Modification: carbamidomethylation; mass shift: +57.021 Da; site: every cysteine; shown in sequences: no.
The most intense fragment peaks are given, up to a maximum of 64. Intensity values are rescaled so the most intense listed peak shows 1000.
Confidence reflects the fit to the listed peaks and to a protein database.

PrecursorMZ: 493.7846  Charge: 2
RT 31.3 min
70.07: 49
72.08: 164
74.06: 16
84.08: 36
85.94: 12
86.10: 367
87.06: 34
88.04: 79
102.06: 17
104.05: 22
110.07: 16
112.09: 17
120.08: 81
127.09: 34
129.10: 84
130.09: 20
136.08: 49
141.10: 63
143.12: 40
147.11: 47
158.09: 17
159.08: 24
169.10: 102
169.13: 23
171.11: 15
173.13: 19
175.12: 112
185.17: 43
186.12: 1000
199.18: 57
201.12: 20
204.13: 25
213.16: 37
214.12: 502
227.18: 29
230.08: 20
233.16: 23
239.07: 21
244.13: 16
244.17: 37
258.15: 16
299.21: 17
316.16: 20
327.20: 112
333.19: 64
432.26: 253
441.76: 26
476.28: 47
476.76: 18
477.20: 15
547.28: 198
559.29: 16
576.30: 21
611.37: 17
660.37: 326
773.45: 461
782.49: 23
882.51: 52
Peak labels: y1 +R 175.12; y3 +GT 333.19; y4 +V 432.26; y5 +D 547.28; y6 +I 660.37; y7 +I 773.45; b2 +NV 214.12; b3 +I 327.20; y1-NH3 158.09; y3-NH3 316.16; a1 87.06; a2 186.12; a3 299.21; internal GT 159.08; internal VI-CO 185.17; internal II-CO 199.18; internal VI 213.16; internal II 227.18; internal VGT 258.15; imm. V 72.08; imm. T 74.06; imm. L/I 86.10; imm. D 88.04; imm. R-NH3 112.09
Proposed sequence: NVIIDVGTR
Confidence in the match: 99%
Mods: none
Monoisotopic mass: 985.5556 Da
Bonds covered: 6 of 8
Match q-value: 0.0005
Protein match: Prefoldin subunit 5 (PSYICH_LOCUS13999, A0A9P0D9X1)
Residues: 91-99
Protein's organism: Psylliodes chrysocephalus
Observed mass: 985.555 Da
Residues whose order the peaks leave open: N1-V2, G7-T8

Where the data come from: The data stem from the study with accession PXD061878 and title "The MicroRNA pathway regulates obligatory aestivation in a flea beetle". The sample is from Psylliodes chrysocephalus. The sample: material: whole body, adult females (pool of 4). Digestion: trypsin. The spectra come from Q Exactive, and fragmentation was by HCD.